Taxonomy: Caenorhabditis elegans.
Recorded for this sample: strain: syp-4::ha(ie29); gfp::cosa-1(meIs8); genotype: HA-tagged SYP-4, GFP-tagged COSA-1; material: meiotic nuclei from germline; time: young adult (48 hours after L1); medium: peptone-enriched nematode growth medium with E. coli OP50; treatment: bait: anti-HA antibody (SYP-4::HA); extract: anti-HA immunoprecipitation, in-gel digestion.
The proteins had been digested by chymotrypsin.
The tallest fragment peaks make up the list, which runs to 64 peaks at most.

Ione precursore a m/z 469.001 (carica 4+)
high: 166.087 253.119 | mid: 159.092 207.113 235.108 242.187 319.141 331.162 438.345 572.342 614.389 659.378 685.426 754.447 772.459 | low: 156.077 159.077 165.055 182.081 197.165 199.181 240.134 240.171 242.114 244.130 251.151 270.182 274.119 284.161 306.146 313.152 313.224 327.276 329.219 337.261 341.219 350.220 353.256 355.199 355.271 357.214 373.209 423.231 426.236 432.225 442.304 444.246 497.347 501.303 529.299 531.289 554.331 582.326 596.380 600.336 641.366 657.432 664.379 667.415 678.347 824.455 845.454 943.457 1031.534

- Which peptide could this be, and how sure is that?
  1. KKLIEDDWGEKVIHY - confident, 99%

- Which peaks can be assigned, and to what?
  immonium W (159.09), y1 (182.08), b2-NH3 (240.17), b4(2+) (242.19), y2 (319.14), b3-NH3 (353.26), y7(2+) (423.23), y3 (432.23), y4 (531.29), b7-H2O (824.46), y7 (845.45), y8 (1031.53)